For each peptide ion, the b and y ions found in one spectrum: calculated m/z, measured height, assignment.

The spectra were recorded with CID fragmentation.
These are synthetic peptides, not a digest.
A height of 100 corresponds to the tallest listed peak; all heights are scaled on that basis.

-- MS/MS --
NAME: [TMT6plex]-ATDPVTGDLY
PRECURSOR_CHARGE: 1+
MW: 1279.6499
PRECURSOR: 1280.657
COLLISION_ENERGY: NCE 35
m/z (Th)  int       label
=============================
402.26    3.0       b2+
517.28    88.0      b3+
614.33    3.0       b4+
713.40    15.0      b5+
764.38    9.0       y7+
814.45    8.0       b6+
871.47    5.0       b7+
879.41    1.0       y8+
986.50    100.0     b8+
1099.58   52.0      b9+

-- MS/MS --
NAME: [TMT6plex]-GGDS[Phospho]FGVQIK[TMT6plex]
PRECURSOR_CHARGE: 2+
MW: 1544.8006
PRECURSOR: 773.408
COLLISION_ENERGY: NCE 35
m/z (Th)  int       label
=============================
287.19    5.0       b1+
344.21    6.0       b2+
376.28    63.0      y1+
387.26    4.0       y5++
459.24    100.0     b3+
489.36    33.0      y2+
601.80    3.0       y8++
617.42    43.0      y3+
626.24    9.0       b4+
716.49    34.0      y4+
830.33    8.0       b6+
920.58    74.0      y6+
929.40    25.0      b7+
1057.46   16.0      b8+
1087.58   47.0      y7+
1170.54   32.0      b9+
1259.62   1.0       y9+

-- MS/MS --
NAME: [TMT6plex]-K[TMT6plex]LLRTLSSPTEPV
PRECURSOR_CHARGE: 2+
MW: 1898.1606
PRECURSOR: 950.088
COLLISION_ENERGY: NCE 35
m/z (Th)  int       label
=============================
542.28    2.0       y5+
587.43    4.0       b1+
592.42    2.0       b6++
635.93    3.0       b7++
656.88    1.0       y12++
679.45    4.0       b8++
700.51    2.0       b2+
727.98    1.0       b9++
778.50    11.0      b10++
813.60    4.0       b3+
829.43    29.0      y8+
843.02    100.0     b11++
891.55    13.0      b12++
969.70    2.0       b4+
1070.74   1.0       b5+
1086.58   2.0       y10+
1183.83   3.0       b6+
1199.66   2.0       y11+
1270.86   3.0       b7+
1312.75   4.0       y12+
1357.89   6.0       b8+
1555.99   1.0       b10+
1685.04   6.0       b11+

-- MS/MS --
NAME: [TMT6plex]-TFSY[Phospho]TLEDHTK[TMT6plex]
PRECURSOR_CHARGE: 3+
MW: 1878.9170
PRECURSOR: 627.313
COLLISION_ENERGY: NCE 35
m/z (Th)  int       label
=============================
188.64    2.0       y1++
307.69    42.0      y3++
331.22    8.0       b1+
365.21    37.0      y4++
376.28    74.0      y1+
429.73    15.0      y5++
477.32    100.0     y2+
478.29    41.0      b2+
486.27    13.0      y6++
536.80    12.0      y7++
565.32    14.0      b3+
614.38    36.0      y3+
658.31    5.0       y8++
702.31    26.0      b9++
729.41    26.0      y4+
752.83    15.0      b10++
775.36    16.0      y10++
808.35    7.0       b4+
858.45    11.0      y5+
909.40    18.0      b5+
971.54    3.0       y6+
1022.48   24.0      b6+
1072.58   3.0       y7+
1151.52   29.0      b7+
1266.55   37.0      b8+

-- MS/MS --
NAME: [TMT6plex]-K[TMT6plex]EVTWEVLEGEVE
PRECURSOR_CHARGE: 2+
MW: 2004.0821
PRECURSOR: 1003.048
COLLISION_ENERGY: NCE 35
m/z (Th)  int       label
=============================
587.43    2.0       b1+
616.36    28.0      b6++
665.89    27.0      b7++
675.32    1.0       y6+
716.47    3.0       b2+
722.43    19.0      b8++
786.96    48.0      b9++
815.54    25.0      b3+
879.99    100.0     b11++
916.59    4.0       b4+
929.52    25.0      b12++
1102.67   3.0       b5+
1231.71   8.0       b6+
1330.78   9.0       b7+
1443.86   5.0       b8+
1572.90   2.0       b9+

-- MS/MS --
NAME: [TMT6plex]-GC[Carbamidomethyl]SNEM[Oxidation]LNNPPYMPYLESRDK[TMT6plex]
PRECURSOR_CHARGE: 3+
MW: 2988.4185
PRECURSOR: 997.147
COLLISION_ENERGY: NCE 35
m/z (Th)  int       label
=============================
376.28    19.0      y1+
488.78    4.8       y6++
618.84    14.3      y8++
648.30    4.8       b4+
684.36    9.5       y9++
734.44    4.8       y4+
777.34    14.3      b5+
814.42    14.3      y11++
863.48    100.0     y5+
919.97    14.3      y13++
924.38    9.5       b6+
976.99    28.6      y14++
1037.46   4.8       b7+
1151.50   9.5       b8+
1236.68   28.6      y8+
1265.55   28.6      b9+
1307.58   19.0      b20++
1627.84   9.5       y11+
1724.89   4.8       y12+

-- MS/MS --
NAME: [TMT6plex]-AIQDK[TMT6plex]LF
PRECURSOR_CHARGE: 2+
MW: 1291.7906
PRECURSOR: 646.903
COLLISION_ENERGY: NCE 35
m/z (Th)  int       label
=============================
301.21    29.0      b1+
414.29    21.0      b2+
440.26    1.0       y5++
507.82    41.0      b5++
542.35    16.0      b3+
564.36    95.0      b6++
636.43    89.0      y3+
657.38    100.0     b4+
751.46    14.0      y4+
879.51    22.0      y5+
992.60    24.0      y6+

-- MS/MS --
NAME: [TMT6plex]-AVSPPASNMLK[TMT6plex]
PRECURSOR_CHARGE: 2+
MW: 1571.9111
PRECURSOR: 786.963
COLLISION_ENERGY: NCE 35
m/z (Th)  int       label
=============================
301.21    32.0      b1+
376.28    26.0      y1+
400.28    40.0      b2+
446.76    1.0       y6++
487.31    66.0      b3+
489.36    10.0      y2+
495.29    4.0       y7++
543.81    41.0      y8++
584.36    2.0       b4+
587.33    2.0       y9++
620.40    9.0       y3+
636.86    1.0       y10++
734.44    10.0      y4+
752.45    5.0       b6+
821.48    11.0      y5+
839.48    5.0       b7+
892.51    5.0       y6+
953.53    4.0       b8+
989.57    20.0      y7+
1084.57   7.0       b9+
1086.62   100.0     y8+
1173.65   58.0      y9+
1197.65   19.0      b10+
1272.72   23.0      y10+